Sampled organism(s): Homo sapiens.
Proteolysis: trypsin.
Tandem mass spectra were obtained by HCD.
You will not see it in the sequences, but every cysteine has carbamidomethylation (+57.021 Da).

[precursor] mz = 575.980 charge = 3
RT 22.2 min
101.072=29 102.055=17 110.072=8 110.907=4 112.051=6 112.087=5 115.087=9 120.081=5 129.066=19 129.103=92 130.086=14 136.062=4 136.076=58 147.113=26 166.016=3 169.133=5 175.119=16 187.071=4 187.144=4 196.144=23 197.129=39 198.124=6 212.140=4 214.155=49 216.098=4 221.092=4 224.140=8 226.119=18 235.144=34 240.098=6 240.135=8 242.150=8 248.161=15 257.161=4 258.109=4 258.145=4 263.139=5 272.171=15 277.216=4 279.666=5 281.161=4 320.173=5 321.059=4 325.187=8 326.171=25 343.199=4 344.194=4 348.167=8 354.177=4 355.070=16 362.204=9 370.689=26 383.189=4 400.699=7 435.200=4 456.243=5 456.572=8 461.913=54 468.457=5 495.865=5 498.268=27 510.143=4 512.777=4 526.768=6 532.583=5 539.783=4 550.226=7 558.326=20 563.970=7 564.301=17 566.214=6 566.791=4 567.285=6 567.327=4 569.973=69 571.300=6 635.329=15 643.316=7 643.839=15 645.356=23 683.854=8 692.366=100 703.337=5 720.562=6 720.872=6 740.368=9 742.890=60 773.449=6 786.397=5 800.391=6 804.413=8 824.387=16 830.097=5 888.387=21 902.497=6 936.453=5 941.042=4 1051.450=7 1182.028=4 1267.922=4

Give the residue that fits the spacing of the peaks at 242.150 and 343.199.
The spacing comes out at 101.049. That corresponds to threonine (T), residue mass 101.048.

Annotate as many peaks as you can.
mz,ion
147.113,y1
248.161,y2
362.204,y3
558.326,y5
279.666,y5++
645.356,y6
773.449,y7
902.497,y8
643.839,y11++
692.366,y12++
461.913,y12+++
742.890,y13++
242.150,b2
343.199,b3
129.103,y1-H2O
130.086,y1-NH3
344.194,y3-H2O
571.300,y10-NH3++
635.329,y11-NH3++
683.854,y12-NH3++
224.140,b2-H2O
325.187,b3-H2O
326.171,b3-NH3
101.072,a1
214.155,a2
569.973,precursor-H2O+++
354.177,internal-PQQ
102.055,imm E

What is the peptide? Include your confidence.
QITPQQQEKSPVNTK (confidence 0.99)